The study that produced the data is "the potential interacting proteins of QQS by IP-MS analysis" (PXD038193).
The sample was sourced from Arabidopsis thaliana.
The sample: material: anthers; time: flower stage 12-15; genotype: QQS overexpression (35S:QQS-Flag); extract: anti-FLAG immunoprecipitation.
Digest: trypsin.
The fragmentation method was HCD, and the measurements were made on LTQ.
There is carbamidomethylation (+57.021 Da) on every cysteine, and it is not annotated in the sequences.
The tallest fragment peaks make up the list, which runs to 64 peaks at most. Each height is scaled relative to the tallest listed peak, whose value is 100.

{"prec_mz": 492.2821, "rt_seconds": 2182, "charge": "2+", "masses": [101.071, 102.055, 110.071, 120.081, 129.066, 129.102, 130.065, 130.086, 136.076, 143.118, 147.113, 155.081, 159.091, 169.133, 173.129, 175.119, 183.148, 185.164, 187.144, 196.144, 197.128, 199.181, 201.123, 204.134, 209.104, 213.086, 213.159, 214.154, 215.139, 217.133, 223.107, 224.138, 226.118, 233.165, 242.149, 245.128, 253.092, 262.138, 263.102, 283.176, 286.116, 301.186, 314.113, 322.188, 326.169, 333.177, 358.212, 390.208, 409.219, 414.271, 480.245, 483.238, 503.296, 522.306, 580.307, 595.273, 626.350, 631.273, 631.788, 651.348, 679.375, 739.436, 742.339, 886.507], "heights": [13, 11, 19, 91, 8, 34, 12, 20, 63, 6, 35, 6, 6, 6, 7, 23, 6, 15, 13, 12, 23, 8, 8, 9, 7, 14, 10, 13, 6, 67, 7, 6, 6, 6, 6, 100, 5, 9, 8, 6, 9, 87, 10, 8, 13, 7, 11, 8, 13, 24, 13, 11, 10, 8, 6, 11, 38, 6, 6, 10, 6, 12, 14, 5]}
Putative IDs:
1. PFIPDIPGK | 99%
Molecular formula: C48H74N10O12; Theoretical neutral mass: 982.5488 Da; Bond coverage: 7 of 8; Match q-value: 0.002; Observed mass: 982.550 Da; Order not fixed by the main ion series: P4-D5
Peak assignments: 147.113 [y1]; 204.134 [y2]; 301.186 [y3]; 414.271 [y4]; 626.350 [y6]; 739.436 [y7]; 886.507 [y8]; 245.128 [b2]; 358.212 [b3]; 129.102 [y1-H2O]; 130.086 [y1-NH3]; 283.176 [y3-H2O]; 217.133 [a2]; 155.081 [int PG]; 213.086 [int PD]; 326.169 [int IPD]; 480.245 [int PDIPG]; 120.081 [Imm-F]